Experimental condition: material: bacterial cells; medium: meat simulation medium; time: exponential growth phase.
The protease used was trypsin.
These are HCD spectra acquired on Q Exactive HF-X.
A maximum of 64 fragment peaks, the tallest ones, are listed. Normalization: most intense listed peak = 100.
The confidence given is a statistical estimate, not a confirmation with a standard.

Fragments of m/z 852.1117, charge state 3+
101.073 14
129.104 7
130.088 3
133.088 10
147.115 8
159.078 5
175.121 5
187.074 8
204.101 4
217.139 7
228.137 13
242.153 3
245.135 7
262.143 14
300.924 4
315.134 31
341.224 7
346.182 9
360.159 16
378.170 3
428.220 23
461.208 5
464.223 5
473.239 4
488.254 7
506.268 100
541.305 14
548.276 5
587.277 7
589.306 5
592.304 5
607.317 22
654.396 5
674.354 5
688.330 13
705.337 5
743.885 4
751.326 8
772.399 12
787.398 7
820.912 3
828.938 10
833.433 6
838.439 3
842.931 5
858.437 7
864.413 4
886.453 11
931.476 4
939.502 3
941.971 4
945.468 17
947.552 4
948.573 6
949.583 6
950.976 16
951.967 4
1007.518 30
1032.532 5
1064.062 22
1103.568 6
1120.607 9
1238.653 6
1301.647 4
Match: DAQLLLEDIGGKENISAVTHCATR, 99%
Modifications: none
Formula: C107H180N32O38S
Precursor mass error: +10.8 ppm
Explained intensity: 47%
Neutral mass: 2553.313 Da
Stretches of unproven order: D1-A2, G11-K12, E13-I15, H20-T23
Annotated peaks: 101.073 immonium Q, 159.078 a2, 175.121 y1, 187.074 b2, 228.137 internal NI, 242.153 internal QL, 315.134 b3, 428.220 b4, 473.239 y9++, 541.305 b5, 587.277 y5, 654.396 b6, 688.330 y6, 743.885 y14++, 772.399 y15++, 787.398 y7, 828.938 y16++, 858.437 y8, 886.453 y17++, 941.971 y18-H2O++, 945.468 y9, 950.976 y18++, 1007.518 y19++, 1064.062 y20++, 1120.607 y21++, 1301.647 y12